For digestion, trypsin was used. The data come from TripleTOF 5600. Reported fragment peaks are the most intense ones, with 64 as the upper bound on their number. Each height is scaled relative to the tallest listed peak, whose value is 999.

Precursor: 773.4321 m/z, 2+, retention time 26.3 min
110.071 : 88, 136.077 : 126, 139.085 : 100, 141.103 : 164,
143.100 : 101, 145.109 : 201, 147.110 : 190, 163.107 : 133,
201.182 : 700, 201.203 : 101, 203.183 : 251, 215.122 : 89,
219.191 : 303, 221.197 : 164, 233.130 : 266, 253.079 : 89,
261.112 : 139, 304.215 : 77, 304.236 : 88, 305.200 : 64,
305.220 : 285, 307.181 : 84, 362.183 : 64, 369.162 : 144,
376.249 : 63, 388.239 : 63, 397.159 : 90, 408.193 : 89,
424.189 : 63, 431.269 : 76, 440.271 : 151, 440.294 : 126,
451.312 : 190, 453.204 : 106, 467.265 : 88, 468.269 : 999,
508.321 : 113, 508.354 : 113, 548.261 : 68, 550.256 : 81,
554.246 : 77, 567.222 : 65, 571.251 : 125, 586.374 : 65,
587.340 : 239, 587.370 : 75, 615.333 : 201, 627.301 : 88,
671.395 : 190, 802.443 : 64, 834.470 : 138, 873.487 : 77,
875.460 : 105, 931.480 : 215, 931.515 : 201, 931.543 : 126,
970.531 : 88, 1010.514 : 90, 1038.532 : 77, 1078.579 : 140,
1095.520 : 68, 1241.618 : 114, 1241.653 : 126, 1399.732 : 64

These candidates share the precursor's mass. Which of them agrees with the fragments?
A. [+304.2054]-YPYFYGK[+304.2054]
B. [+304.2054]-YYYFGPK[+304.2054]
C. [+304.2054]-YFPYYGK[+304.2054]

The answer is C.

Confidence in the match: confident
Peaks accounted for: y1 (451.312), y3 (671.395), y4 (834.470), y5 (931.515), y6 (1078.579), b1 (468.269), b2 (615.333), b4 (875.460), b5 (1038.532), b6 (1095.520), a1 (440.271), a2 (587.340), a5 (1010.514), int FPYY (571.251), immonium Y (136.077)